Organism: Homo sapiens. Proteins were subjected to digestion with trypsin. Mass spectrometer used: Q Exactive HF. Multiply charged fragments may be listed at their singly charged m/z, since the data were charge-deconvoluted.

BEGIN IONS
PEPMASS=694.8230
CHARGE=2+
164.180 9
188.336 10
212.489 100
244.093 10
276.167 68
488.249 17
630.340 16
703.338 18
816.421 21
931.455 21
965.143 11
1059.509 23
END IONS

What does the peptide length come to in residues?
Residues: 12.

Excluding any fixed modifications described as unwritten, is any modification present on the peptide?
No, nothing to report.

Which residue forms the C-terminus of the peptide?
Arginine (R)

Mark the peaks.
y2 276.17
y4 488.25
y6 703.34
y7 816.42
y8 931.46
y9 1059.51
internal QD 244.09

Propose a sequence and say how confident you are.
{"NSQQDLNTPDTR": "99%"}

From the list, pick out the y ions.
y2, y4, y6, y7, y8 and y9.

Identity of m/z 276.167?
m/z 276.167 is y2: the last 2 residues (TR), charge 1+.

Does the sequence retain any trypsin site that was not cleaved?
No missed cleavages.